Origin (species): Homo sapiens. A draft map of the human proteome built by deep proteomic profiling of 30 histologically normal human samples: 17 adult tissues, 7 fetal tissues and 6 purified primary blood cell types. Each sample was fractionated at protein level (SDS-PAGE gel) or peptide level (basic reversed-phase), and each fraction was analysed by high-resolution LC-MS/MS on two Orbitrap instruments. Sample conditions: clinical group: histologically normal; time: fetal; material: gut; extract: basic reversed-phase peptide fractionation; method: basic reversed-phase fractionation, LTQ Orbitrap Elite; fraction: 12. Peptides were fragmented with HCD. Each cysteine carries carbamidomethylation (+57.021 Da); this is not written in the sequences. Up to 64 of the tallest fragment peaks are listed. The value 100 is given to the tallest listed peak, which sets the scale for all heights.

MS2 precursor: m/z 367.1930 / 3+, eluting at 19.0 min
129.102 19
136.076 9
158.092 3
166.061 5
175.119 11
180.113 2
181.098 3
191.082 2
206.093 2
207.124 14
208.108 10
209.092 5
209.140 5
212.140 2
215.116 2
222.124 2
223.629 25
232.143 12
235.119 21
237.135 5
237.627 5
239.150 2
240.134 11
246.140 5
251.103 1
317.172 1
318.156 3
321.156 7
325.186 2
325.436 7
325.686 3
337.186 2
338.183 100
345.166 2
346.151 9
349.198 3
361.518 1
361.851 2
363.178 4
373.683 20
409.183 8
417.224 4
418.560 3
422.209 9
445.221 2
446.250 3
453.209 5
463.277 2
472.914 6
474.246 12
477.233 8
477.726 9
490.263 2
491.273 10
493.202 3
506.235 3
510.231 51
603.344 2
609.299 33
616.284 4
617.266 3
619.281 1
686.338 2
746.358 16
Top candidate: KQPHVGDYR, probability 0.99
Modifications: none
Chemical formula: C48H74N16O14
Matched intensity: 71%
Bond coverage: 7 of 8
From protein: Proteasome activator complex subunit 1 (PSME1, Q06323)
Position in protein: 190-198
Organism: Homo sapiens
Observed mass: 1098.557 Da
Assigned peaks: 136.076 [immonium Y]; 158.092 [y1-NH3]; 175.119 [y1]; 207.124 [internal PH-CO]; 235.119 [internal PH]; 237.135 [b4-H2O²⁺]; 237.627 [b4-NH3²⁺]; 239.150 [b2-H2O]; 240.134 [b2-NH3]; 246.140 [b4²⁺]; 321.156 [y2-NH3]; 337.186 [b3-NH3]; 338.183 [y2]; 361.518 [parent-NH3³⁺]; 361.851 [parent-NH3³⁺ M+1]; 363.178 [internal QPH]; 373.683 [y6²⁺]; 409.183 [internal HVGD]; 422.209 [y7²⁺]; 453.209 [y3]; 463.277 [a4]; 474.246 [b4-NH3]; 477.233 [y8-H2O²⁺]; 477.726 [y8-NH3²⁺]; 491.273 [b4]; 493.202 [y4-NH3]; 506.235 [internal PHVGD]; 510.231 [y4]; 609.299 [y5]; 746.358 [y6]